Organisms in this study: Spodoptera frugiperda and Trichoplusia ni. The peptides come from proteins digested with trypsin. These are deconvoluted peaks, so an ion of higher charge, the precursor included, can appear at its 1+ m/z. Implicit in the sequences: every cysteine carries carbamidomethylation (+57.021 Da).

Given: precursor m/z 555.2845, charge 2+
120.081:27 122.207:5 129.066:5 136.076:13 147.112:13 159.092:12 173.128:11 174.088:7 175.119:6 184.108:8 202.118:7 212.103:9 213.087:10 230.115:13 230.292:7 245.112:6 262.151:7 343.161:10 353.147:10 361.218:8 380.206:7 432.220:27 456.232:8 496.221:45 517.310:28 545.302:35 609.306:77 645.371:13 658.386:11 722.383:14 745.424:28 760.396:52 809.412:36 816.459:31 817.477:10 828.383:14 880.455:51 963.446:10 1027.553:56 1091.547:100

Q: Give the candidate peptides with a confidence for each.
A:
1. QTASILSM(+15.99)SR, 0.99

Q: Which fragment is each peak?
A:
175.119,y1
202.118,a2
212.103,b2-H2O
213.087,b2-NH3
230.115,b2
262.151,y2
432.220,y8-NH3^2
496.221,y4
545.302,y5-CH4SO
609.306,y5
658.386,y6-CH4SO
722.383,y6
745.424,y7-CH4SO
809.412,y7
816.459,y8-CH4SO
880.455,y8

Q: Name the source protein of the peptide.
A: GTP-binding protein 1 (LOC118266864, A0A9R0D0S0, Spodoptera frugiperda), residues 485 to 494 (shared; other genes: 2).

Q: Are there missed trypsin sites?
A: There are none.

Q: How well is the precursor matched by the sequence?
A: The theoretical m/z is 555.2846, which gives an error of -0.2 ppm.